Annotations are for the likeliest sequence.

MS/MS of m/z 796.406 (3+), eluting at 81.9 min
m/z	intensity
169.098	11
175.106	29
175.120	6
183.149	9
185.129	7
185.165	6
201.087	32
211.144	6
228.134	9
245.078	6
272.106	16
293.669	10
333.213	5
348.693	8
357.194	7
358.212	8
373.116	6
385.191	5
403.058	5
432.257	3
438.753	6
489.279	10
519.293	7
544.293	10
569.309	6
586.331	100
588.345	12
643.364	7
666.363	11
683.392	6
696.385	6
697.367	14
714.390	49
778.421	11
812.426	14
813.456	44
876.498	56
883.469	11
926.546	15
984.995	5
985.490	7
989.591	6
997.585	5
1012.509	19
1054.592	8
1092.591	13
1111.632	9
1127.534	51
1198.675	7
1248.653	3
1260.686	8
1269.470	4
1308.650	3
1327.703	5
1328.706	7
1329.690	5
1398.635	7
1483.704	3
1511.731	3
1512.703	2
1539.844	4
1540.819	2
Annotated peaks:
- 876.50: y7
- 1127.53: b10
- 1012.51: b9
- 272.11: internal PAC
- 812.43: b7
- 1092.59: y9
- 883.47: b8
- 666.36: y5
- 544.29: internal PIFW
- 358.21: internal PIF
- 1260.69: y11
- 519.29: y4
- 643.36: internal PIFWV
- 1398.64: b13
- 438.75: y7²⁺
- 989.59: y8
- 683.39: b6
- 385.19: internal PACI
- 333.21: y3
- 1511.73: b14
Ranking:
1. GLVRQEEAEDPACIPIFWVSK	almost certain
Chemical formula: C108H167N27O32S; Matched intensity: 35%; Backbone bonds with an ion: 11 of 20; From protein: Serine/threonine-protein kinase PLK1 (Plk1, Q07832); Protein positions: 393-413; Species: Mus musculus; Neutral mass: 2386.196 Da; Residues whose order the peaks leave open: G1-E6, P11-A12, P15-I16, V19-K21

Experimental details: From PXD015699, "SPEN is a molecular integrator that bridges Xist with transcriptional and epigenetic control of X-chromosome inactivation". Taxon: Mus musculus. Recorded for this sample: material: nuclear extract; extract: GFP-trap immunoprecipitate. Digested with trypsin. Peptides were fragmented with HCD and the spectra were recorded on Q Exactive HF-X.